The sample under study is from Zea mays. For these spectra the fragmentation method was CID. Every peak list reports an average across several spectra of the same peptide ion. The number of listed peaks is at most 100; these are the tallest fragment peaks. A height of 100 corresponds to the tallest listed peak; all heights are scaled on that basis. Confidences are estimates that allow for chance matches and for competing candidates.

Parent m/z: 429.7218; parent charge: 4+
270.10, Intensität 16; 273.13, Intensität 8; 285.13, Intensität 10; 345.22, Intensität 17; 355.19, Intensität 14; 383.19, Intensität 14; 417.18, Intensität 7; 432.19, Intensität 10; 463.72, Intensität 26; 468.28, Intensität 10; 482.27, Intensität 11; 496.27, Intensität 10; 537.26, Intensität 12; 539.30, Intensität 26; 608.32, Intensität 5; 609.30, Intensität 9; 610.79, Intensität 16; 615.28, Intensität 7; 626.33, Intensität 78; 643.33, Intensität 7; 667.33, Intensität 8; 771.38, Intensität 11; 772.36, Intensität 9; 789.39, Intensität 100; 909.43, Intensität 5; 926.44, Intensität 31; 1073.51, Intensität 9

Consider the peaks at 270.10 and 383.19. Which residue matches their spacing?
Measured gap 113.09 versus residue mass 113.08: a match to leucine or isoleucine (L/I).

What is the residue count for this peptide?
15 residues long.

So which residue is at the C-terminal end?
That is arginine (R).

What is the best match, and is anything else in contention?
PGDLLFFHYSGHGIR, probability 0.99

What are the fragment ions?
345.22 [y3+], 482.27 [y4+], 539.30 [y5+], 626.33 [y6+], 789.39 [y7+], 926.44 [y8+], 463.72 [y8++], 1073.51 [y9+], 537.26 [y9++], 610.79 [y10++], 667.33 [y11++], 270.10 [b3+], 383.19 [b4+], 496.27 [b5+], 643.33 [b6+], 608.32 [y6-H2O+], 609.30 [y6-NH3+], 772.36 [y7-NH3+], 355.19 [a4+], 468.28 [a5+], 285.13 [int(FH)], 432.19 [int(FFH)]

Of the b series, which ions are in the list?
b3, b4, b5 and b6.